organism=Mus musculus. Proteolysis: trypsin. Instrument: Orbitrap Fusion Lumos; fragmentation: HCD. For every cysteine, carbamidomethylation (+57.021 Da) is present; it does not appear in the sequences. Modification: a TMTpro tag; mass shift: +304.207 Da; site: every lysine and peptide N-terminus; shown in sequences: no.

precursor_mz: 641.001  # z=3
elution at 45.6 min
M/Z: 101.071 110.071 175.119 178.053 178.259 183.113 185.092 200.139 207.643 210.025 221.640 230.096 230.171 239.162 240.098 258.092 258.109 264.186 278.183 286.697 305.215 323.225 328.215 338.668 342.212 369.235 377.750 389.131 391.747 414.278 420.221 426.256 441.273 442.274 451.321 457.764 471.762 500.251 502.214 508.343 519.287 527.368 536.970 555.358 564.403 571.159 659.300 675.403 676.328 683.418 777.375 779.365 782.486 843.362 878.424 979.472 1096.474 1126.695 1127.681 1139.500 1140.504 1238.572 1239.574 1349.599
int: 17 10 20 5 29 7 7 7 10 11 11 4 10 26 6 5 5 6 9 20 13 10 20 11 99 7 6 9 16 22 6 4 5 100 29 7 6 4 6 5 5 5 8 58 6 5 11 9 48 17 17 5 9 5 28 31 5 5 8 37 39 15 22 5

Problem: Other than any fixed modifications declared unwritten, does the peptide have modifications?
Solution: None to report.

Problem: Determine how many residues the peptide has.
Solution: Number of residues: 13.

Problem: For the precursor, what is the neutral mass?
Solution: In daltons, 1919.981, from (m/z − 1.00728) × 3.

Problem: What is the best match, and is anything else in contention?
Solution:
- HIQVCTTTPCMLR	very high, 99%

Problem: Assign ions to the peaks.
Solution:
| m/z | ion |
|---|---|
| 101.071 | imm Q |
| 110.071 | imm H |
| 175.119 | y(1) |
| 221.640 | b(1)++ |
| 230.096 | int. PC-CO |
| 258.092 | int. PC |
| 278.183 | b(2)++ |
| 305.215 | intact tag |
| 338.668 | y(5)++ |
| 342.212 | b(3)++ |
| 389.131 | int. PCM |
| 391.747 | b(4)++ |
| 414.278 | a(1) |
| 442.274 | b(1) |
| 471.762 | b(5)++ |
| 502.214 | int. PCML |
| 527.368 | a(2) |
| 555.358 | b(2) |
| 659.300 | y(5)-NH3 |
| 676.328 | y(5) |
| 683.418 | b(3) |
| 777.375 | y(6) |
| 782.486 | b(4) |
| 878.424 | y(7) |
| 979.472 | y(8) |
| 1139.500 | y(9) |
| 1140.504 | y(9) isotope |
| 1238.572 | y(10) |
| 1239.574 | y(10) isotope |
| 1349.599 | y(11)-NH3 |

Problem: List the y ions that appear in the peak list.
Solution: y1, y5, y6, y7, y8, y9 and y10.

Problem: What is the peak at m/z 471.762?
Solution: The ion at m/z 471.762 is b(5)++, corresponding to the first 5 residues (HIQVC), charge 2+.